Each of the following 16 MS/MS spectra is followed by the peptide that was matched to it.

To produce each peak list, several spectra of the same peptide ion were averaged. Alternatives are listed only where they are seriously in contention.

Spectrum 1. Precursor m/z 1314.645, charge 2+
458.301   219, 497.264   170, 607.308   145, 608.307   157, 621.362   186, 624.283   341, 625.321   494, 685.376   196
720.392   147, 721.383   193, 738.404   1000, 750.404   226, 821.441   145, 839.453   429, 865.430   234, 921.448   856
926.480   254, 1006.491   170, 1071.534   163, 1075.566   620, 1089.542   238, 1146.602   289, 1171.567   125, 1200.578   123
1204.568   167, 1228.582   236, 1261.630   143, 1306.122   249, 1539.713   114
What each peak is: 458.30 -> y4; 497.26 -> b6; 607.31 -> b7-H2O; 621.36 -> y5; 625.32 -> b7; 720.39 -> b8-H2O; 721.38 -> b8-NH3; 738.40 -> b8; 750.40 -> y6; 821.44 -> b9-H2O; 839.45 -> b9; 865.43 -> y7; 926.48 -> b10; 1071.53 -> b11-H2O; 1075.57 -> y9; 1089.54 -> b11; 1146.60 -> y10; 1171.57 -> y20^2; 1204.57 -> b12; 1228.58 -> y22^2; 1261.63 -> y11; 1306.12 -> precursor-NH3^2; 1539.71 -> y13
Peptide call: TAGGPLQITSYDYDAPIDEYGILR
Estimated confidence: very strong
Mods: none
Calculated monoisotopic mass: 2627.2755 Da
Bond coverage: 16 of 23
Residues the ladder does not order: T1-A2, P5-L6, P16-I17, G21-R24

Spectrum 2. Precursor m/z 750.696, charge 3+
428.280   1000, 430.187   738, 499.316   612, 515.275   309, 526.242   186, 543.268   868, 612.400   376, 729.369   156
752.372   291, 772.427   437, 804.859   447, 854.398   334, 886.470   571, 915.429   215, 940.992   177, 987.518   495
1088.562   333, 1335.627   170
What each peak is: 428.28 -> y4; 430.19 -> b4; 499.32 -> y5; 515.28 -> a5; 526.24 -> b5-NH3; 543.27 -> b5; 612.40 -> y6; 729.37 -> b7; 772.43 -> y7; 804.86 -> y15^2; 854.40 -> y16^2; 886.47 -> y8; 915.43 -> b9; 987.52 -> y9; 1088.56 -> y10; 1335.63 -> y12
Peptide call: SDINIVSN(+0.98)ASC(+57.02)TTNC(+57.02)LAPLAK
Estimated confidence: very strong
Mods: deamidation on N8, carbamidomethylation on C11 and carbamidomethylation on C15
Calculated monoisotopic mass: 2249.0668 Da
Bond coverage: 12 of 20
Organism: Zea mays
Residues the ladder does not order: S1-N4, N8-A9, S10-C11, P18-K21

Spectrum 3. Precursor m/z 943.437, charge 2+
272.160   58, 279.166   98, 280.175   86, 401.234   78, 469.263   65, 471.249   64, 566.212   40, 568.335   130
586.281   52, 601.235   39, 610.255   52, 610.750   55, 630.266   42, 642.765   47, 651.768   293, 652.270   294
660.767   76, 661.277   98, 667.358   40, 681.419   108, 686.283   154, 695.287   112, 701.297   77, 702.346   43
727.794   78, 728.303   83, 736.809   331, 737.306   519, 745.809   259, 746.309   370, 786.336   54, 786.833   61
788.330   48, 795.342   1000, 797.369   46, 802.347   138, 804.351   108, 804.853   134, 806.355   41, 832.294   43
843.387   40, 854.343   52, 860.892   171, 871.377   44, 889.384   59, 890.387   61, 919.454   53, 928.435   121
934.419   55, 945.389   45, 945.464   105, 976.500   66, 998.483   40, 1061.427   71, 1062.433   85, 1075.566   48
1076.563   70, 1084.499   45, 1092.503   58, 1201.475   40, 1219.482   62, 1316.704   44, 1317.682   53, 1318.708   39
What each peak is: 272.16 -> b3; 279.17 -> y2; 471.25 -> b5; 586.28 -> b6; 667.36 -> y6; 701.30 -> b7; 802.35 -> b8; 871.38 -> b9-H2O; 889.38 -> b9; 890.39 -> b9 isotope; 934.42 -> precursor-H2O^2; 1061.43 -> b11; 1062.43 -> b11 isotope; 1084.50 -> y11; 1201.48 -> b13-H2O; 1219.48 -> b13
Peptide call: TAVAQDDTSGDGTTSTVLF
Estimated confidence: strong
Mods: none
Calculated monoisotopic mass: 1884.8589 Da
Bond coverage: 9 of 18
Residues the ladder does not order: T1-V3, A4-Q5, G10-D11, G12-T13, T14-V17, L18-F19

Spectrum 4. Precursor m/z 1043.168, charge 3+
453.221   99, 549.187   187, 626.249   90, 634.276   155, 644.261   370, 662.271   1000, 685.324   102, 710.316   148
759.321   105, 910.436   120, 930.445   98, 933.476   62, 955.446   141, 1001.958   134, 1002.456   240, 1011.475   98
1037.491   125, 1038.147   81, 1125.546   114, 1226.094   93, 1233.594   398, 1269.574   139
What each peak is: 453.22 -> y3; 549.19 -> b5; 634.28 -> a6; 644.26 -> b6-H2O; 662.27 -> b6; 710.32 -> y5; 759.32 -> b7; 910.44 -> y7; 955.45 -> b9; 1001.96 -> y18^2; 1002.46 -> y18^2 isotope; 1011.48 -> y8; 1037.49 -> precursor-NH3^3; 1125.55 -> b11; 1233.59 -> y23^2; 1269.57 -> y11
Peptide call: SSVC(+57.02)DIPPVGLPMASTFVGNSTSIQEMFR
Estimated confidence: strong
Mods: carbamidomethylation on C4
Calculated monoisotopic mass: 3126.4824 Da
Bond coverage: 10 of 28
Organism: Zea mays
Residues the ladder does not order: S1-D5, P8-V9, G10-L11, P12-V18, G19-S21, S23-I24, Q25-E26, M27-R29

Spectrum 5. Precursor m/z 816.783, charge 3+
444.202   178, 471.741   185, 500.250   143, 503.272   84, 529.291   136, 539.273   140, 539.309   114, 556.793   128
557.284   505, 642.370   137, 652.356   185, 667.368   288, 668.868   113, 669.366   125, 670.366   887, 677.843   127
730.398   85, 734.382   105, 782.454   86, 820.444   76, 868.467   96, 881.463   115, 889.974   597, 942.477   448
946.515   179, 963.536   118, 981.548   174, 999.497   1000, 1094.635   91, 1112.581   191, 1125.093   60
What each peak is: 444.20 -> b4; 471.74 -> y8^2; 500.25 -> y9^2; 503.27 -> y4; 529.29 -> a5; 539.27 -> b5-H2O; 539.31 -> int. PTIIN; 556.79 -> y10^2; 557.28 -> b5; 642.37 -> a6; 652.36 -> b6-H2O; 667.37 -> int. PTIINQ; 670.37 -> b6; 677.84 -> y12^2; 730.40 -> y6; 734.38 -> y13^2; 868.47 -> b8; 881.46 -> y16-NH3^2; 889.97 -> y16^2; 942.48 -> y8; 946.52 -> y17^2; 963.54 -> b9-H2O; 981.55 -> b9; 999.50 -> y9; 1094.64 -> b10; 1112.58 -> y10
Peptide call: SLQDLLPTIINQLGPDNLENLK
Estimated confidence: very strong
Mods: none
Calculated monoisotopic mass: 2447.3272 Da
Bond coverage: 11 of 21
Residues the ladder does not order: S1-D4, P7-T8, N11-Q12, P15-D16, N17-L18, E19-K22

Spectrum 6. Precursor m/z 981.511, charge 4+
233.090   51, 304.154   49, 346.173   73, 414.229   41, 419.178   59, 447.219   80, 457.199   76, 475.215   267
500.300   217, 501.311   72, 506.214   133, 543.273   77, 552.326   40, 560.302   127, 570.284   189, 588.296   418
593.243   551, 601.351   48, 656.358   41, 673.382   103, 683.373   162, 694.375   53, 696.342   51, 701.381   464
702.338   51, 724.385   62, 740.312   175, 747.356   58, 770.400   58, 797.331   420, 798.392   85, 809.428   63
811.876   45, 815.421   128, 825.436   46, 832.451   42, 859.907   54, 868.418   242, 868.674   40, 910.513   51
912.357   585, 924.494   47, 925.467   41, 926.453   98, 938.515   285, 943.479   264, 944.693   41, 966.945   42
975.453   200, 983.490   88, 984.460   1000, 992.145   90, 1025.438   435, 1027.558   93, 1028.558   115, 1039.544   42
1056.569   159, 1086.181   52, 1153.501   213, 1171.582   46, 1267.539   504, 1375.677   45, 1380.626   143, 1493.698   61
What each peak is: 233.09 -> b2; 346.17 -> b3; 447.22 -> a4; 457.20 -> b4-H2O; 475.22 -> b4; 543.27 -> y5-H2O; 560.30 -> a5; 570.28 -> b5-H2O; 588.30 -> b5; 656.36 -> y6-H2O; 673.38 -> a6; 683.37 -> b6-H2O; 701.38 -> b6; 798.39 -> b7-NH3; 815.42 -> b7; 825.44 -> b22^3; 925.47 -> b8-H2O; 926.45 -> b8-NH3; 943.48 -> b8; 966.95 -> b17-NH3^2; 975.45 -> b17^2; 1028.56 -> a9; 1039.54 -> b9-NH3; 1056.57 -> b9; 1171.58 -> b10; 1375.68 -> b12
Peptide call: TMLELLNQLDGFSSDERIKVIAATNRADFLNTDVL
Estimated confidence: strong
Mods: none
Calculated monoisotopic mass: 3922.0146 Da
Bond coverage: 12 of 34
Residues the ladder does not order: T1-M2, G11-F12, S13-R17, I18-A22, A23-L35

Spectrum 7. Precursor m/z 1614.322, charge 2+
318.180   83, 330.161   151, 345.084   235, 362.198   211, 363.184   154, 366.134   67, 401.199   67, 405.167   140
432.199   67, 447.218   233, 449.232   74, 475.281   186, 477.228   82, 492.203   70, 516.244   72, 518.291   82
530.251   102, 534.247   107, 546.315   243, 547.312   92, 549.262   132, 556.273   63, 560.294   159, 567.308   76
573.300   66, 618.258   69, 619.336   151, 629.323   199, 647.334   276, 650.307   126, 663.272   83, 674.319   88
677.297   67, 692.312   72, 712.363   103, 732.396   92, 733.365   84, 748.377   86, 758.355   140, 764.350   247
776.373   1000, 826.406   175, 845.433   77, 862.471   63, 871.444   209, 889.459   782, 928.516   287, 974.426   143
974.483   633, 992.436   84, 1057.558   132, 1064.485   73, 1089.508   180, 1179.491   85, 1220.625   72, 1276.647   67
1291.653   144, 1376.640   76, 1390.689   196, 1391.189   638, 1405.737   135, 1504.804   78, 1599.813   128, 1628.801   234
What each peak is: 318.18 -> int. FGL; 330.16 -> b3; 363.18 -> y3; 447.22 -> int. FGLE; 449.23 -> a4; 477.23 -> b4; 516.24 -> b5-H2O; 534.25 -> b5; 549.26 -> y4; 619.34 -> a6; 629.32 -> b6-H2O; 647.33 -> b6; 650.31 -> y5; 748.38 -> a7; 764.35 -> y6; 776.37 -> b7; 871.44 -> b8-H2O; 889.46 -> b8; 974.48 -> y8; 1089.51 -> y9; 1599.81 -> b15; 1628.80 -> y14
Peptide call: TEVFGLEIPTEINGVPSEILDPINTWTDK
Estimated confidence: strong
Mods: none
Calculated monoisotopic mass: 3226.6285 Da
Bond coverage: 13 of 28
Residues the ladder does not order: T1-V3, P9-V15, P16-L20, P22-I23, T27-K29

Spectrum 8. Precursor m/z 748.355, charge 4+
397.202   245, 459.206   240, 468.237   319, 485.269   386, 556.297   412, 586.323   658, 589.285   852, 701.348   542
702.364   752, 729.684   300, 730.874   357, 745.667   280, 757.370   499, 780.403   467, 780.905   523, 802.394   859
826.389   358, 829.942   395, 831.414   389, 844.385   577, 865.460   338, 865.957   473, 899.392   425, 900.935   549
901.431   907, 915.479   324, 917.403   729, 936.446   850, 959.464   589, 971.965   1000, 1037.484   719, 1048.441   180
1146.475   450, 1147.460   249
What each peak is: 397.20 -> b4-NH3; 468.24 -> b5-NH3; 485.27 -> b5; 556.30 -> b6; 589.29 -> y6; 702.36 -> y7; 757.37 -> b9; 831.41 -> y8; 844.39 -> y15^2; 899.39 -> b10-H2O; 900.94 -> y16^2; 901.43 -> y16^2 isotope; 917.40 -> b10; 936.45 -> y17^2; 959.46 -> y9; 971.97 -> y18^2; 1037.48 -> y19^2; 1048.44 -> b11
Peptide call: QAITAAGSGC(+57.02)MAALDAEHYLQEIGAQEGK
Estimated confidence: strong
Mods: carbamidomethylation on C10
Calculated monoisotopic mass: 2989.3910 Da
Bond coverage: 12 of 28
Residues the ladder does not order: Q1-A5, G7-G9, D15-L20, G24-K29

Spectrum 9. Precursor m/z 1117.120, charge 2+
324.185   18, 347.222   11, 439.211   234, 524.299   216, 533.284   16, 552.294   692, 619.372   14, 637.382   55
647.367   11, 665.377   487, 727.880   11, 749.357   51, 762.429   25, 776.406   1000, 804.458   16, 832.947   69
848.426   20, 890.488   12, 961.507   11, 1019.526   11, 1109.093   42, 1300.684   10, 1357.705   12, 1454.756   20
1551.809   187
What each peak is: 324.19 -> b3-NH3; 347.22 -> y3; 439.21 -> b4-NH3; 533.28 -> y5; 552.29 -> b5-NH3; 665.38 -> b6-NH3; 727.88 -> y14^2; 749.36 -> y7; 762.43 -> b7-NH3; 776.41 -> y15^2; 832.95 -> y16^2; 848.43 -> y8; 961.51 -> y9; 1300.68 -> y12; 1357.71 -> y13; 1454.76 -> y14; 1551.81 -> y15
Peptide call: QVIDIIPPGPELLVSEGESIK
Estimated confidence: very strong
Mods: none
Calculated monoisotopic mass: 2232.2253 Da
Bond coverage: 10 of 20
Residues the ladder does not order: Q1-I5, P10-L12, S15-E16, G17-E18, S19-K21

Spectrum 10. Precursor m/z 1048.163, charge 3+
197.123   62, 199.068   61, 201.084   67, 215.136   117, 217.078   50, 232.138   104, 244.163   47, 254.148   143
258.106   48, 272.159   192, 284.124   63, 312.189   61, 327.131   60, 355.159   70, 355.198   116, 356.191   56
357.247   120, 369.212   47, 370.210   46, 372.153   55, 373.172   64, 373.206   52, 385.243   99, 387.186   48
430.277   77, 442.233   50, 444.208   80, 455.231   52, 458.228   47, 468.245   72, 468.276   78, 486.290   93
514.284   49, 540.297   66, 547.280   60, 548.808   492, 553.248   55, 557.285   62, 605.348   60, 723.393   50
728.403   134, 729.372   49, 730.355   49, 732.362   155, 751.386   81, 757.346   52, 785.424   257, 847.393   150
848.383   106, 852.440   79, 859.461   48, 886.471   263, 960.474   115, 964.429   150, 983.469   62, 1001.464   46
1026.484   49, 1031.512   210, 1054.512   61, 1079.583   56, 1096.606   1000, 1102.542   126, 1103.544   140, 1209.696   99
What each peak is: 232.14 -> y2; 373.17 -> int. SLDG; 442.23 -> y4-H2O; 444.21 -> int. QSLD; 547.28 -> y5; 723.39 -> a7; 732.36 -> y7; 751.39 -> b7; 757.35 -> b14^2; 847.39 -> y8; 848.38 -> y8 isotope; 852.44 -> b8; 960.47 -> y9; 964.43 -> b18^2; 983.47 -> b9; 1001.46 -> y19^2; 1031.51 -> y10; 1054.51 -> b10; 1102.54 -> y11; 1103.54 -> y11 isotope
Peptide call: SRGFGFVTMASQDELDDAIAALDGQSLDGR
Estimated confidence: strong
Mods: none
Calculated monoisotopic mass: 3141.4673 Da
Bond coverage: 14 of 29
Residues the ladder does not order: S1-V7, Q12-E14, L15-A18, G24-Q25, S26-D28, G29-R30

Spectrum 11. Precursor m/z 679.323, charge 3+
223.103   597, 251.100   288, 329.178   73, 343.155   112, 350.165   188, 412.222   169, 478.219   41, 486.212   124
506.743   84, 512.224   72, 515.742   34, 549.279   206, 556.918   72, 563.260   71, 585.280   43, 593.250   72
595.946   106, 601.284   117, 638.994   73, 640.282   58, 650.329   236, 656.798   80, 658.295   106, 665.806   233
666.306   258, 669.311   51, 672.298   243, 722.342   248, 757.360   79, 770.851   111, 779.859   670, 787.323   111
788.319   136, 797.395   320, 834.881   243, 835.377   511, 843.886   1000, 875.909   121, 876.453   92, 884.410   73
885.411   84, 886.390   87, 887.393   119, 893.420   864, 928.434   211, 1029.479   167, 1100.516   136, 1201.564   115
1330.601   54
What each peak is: 223.10 -> a2; 251.10 -> b2; 343.16 -> int. VQD; 350.17 -> b3; 412.22 -> y3; 478.22 -> b4; 486.21 -> int. QDIE; 549.28 -> y4; 593.25 -> b5; 595.95 -> y15^3; 601.28 -> y10^2; 650.33 -> y5; 656.80 -> y11-H2O^2; 665.81 -> y11^2; 666.31 -> y11^2 isotope; 722.34 -> y12^2; 770.85 -> y13-H2O^2; 779.86 -> y13^2; 797.40 -> y6; 834.88 -> y14-H2O^2; 835.38 -> b7; 843.89 -> y14^2; 884.41 -> y15-H2O^2; 893.42 -> y15^2; 928.43 -> y7; 1029.48 -> y8; 1100.52 -> y9; 1201.56 -> y10; 1330.60 -> y11
Peptide call: SYVQDIETATMFTHHQK
Estimated confidence: very strong
Mods: none
Calculated monoisotopic mass: 2034.9469 Da
Bond coverage: 13 of 16
Residues the ladder does not order: S1-Y2, H15-K17

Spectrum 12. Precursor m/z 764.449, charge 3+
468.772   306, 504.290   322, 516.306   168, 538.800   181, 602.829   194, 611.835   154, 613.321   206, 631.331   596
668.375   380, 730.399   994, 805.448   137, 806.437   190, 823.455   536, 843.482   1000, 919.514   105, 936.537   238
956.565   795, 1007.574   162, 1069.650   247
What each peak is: 516.31 -> y4; 613.32 -> b6; 631.33 -> y5; 730.40 -> y6; 805.45 -> b8-H2O; 806.44 -> b8-NH3; 823.46 -> b8; 843.48 -> y7; 919.51 -> b9-NH3; 936.54 -> b9; 956.57 -> y8; 1007.57 -> b10; 1069.65 -> y9
Peptide call: QIINSGPIIASQLLLVDEVIR
Estimated confidence: very strong
Mods: none
Calculated monoisotopic mass: 2290.3260 Da
Bond coverage: 10 of 20
Residues the ladder does not order: Q1-G6, P7-I8, S11-Q12, E18-R21

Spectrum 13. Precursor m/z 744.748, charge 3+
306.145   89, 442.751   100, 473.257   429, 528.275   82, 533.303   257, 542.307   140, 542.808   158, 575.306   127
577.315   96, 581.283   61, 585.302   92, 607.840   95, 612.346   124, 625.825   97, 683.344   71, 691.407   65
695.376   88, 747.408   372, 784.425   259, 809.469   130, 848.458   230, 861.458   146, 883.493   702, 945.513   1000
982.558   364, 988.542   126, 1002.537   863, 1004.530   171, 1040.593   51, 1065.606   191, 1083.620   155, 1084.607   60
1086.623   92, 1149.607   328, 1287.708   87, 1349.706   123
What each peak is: 306.15 -> int. TFG; 473.26 -> y9^2; 533.30 -> b11-H2O^2; 542.31 -> b11^2; 542.81 -> b11^2 isotope; 575.31 -> y11^2; 577.32 -> y5; 585.30 -> int. PGMVVT; 625.83 -> y12^2; 747.41 -> y7; 784.43 -> b8; 848.46 -> y8; 883.49 -> b9; 945.51 -> y9; 982.56 -> b10; 1002.54 -> y10; 1065.61 -> b11-H2O; 1083.62 -> b11; 1084.61 -> b11 isotope; 1149.61 -> y11; 1287.71 -> b13; 1349.71 -> y13
Peptide call: TGVIKPGMVVTFGPTGLTTEVK
Estimated confidence: strong
Mods: none
Calculated monoisotopic mass: 2231.2235 Da
Bond coverage: 9 of 21
Organism: Zea mays
Residues the ladder does not order: T1-M8, G16-L17, T18-K22

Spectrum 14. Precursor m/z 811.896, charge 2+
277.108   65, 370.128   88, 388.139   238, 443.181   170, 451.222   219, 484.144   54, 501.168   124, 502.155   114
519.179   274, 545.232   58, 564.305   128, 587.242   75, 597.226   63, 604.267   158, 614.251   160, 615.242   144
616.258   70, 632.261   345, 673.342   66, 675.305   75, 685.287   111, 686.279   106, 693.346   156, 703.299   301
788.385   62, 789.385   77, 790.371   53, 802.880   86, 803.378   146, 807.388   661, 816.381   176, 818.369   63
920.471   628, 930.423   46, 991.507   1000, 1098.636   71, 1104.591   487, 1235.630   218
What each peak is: 370.13 -> b4-H2O; 388.14 -> b4; 451.22 -> y3; 501.17 -> b5-H2O; 502.16 -> b5-NH3; 519.18 -> b5; 564.31 -> y4; 604.27 -> a6; 614.25 -> b6-H2O; 632.26 -> b6; 673.34 -> y11-H2O^2; 675.31 -> a7; 685.29 -> b7-H2O; 693.35 -> y5; 703.30 -> b7; 788.39 -> a8; 789.39 -> y6-H2O; 802.88 -> precursor-H2O^2; 803.38 -> precursor-NH3^2; 807.39 -> y6; 816.38 -> b8; 920.47 -> y7; 930.42 -> b9; 991.51 -> y8; 1104.59 -> y9; 1235.63 -> y10
Peptide call: SN(+0.98)GQMLAINEIFER
Estimated confidence: strong
Mods: deamidation on N2
Calculated monoisotopic mass: 1621.7770 Da
Bond coverage: 8 of 13
Residues the ladder does not order: S1-Q4, F12-R14

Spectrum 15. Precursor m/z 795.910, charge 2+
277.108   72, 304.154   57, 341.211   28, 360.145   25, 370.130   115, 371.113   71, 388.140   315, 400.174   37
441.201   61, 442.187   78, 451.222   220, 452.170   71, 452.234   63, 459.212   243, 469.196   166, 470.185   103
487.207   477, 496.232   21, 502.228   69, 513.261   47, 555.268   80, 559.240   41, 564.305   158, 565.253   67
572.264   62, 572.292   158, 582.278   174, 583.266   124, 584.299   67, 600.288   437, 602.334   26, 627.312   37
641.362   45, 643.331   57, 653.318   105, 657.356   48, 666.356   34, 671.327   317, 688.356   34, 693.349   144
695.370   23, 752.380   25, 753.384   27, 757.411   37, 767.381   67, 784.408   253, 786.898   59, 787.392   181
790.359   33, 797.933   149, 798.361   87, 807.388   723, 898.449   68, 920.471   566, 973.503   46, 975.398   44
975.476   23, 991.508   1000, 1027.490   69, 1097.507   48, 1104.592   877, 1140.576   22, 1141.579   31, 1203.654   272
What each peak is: 304.15 -> y2; 341.21 -> int. QVL; 360.15 -> a4; 370.13 -> b4-H2O; 371.11 -> b4-NH3; 388.14 -> b4; 400.17 -> int. N(+0.98)GQV; 451.22 -> y3; 459.21 -> a5; 469.20 -> b5-H2O; 470.19 -> b5-NH3; 487.21 -> b5; 564.31 -> y4; 572.29 -> a6; 582.28 -> b6-H2O; 583.27 -> b6-NH3; 600.29 -> b6; 602.33 -> y10^2; 643.33 -> a7; 653.32 -> b7-H2O; 657.36 -> y11-H2O^2; 666.36 -> y11^2; 671.33 -> b7; 693.35 -> y5; 752.38 -> y13^2; 767.38 -> b8-NH3; 784.41 -> b8; 786.90 -> precursor-H2O^2; 787.39 -> precursor-NH3^2; 790.36 -> y6-NH3; 807.39 -> y6; 898.45 -> b9; 920.47 -> y7; 973.50 -> y8-H2O; 991.51 -> y8; 1027.49 -> b10; 1104.59 -> y9; 1140.58 -> b11; 1141.58 -> b11 isotope; 1203.65 -> y10
Peptide call: SN(+0.98)GQVLAINEIFER
Estimated confidence: very strong
Mods: deamidation on N2
Calculated monoisotopic mass: 1589.8049 Da
Bond coverage: 11 of 13
Residues the ladder does not order: N2-G3, E13-R14

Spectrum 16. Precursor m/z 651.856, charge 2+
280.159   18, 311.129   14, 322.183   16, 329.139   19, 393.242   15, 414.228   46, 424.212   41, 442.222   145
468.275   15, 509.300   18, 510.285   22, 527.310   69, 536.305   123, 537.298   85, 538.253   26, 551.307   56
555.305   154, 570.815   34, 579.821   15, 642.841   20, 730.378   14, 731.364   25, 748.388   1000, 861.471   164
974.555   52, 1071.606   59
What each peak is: 311.13 -> b4-H2O; 322.18 -> y2; 329.14 -> b4; 414.23 -> a5; 424.21 -> b5-H2O; 442.22 -> b5; 527.31 -> a6; 536.31 -> y9^2; 537.30 -> b6-H2O; 538.25 -> y4; 555.31 -> b6; 570.82 -> y10-H2O^2; 579.82 -> y10^2; 642.84 -> precursor-H2O^2; 730.38 -> y6-H2O; 731.36 -> y6-NH3; 748.39 -> y6; 861.47 -> y7; 974.56 -> y8; 1071.61 -> y9
Peptide call: SGSPLIPLSEFR
Estimated confidence: very strong
Mods: none
Calculated monoisotopic mass: 1301.6980 Da
Bond coverage: 7 of 11
Residues the ladder does not order: S1-G2, P7-L8, S9-E10, F11-R12

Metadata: Species: Zea mays. Ions fragmented via CID.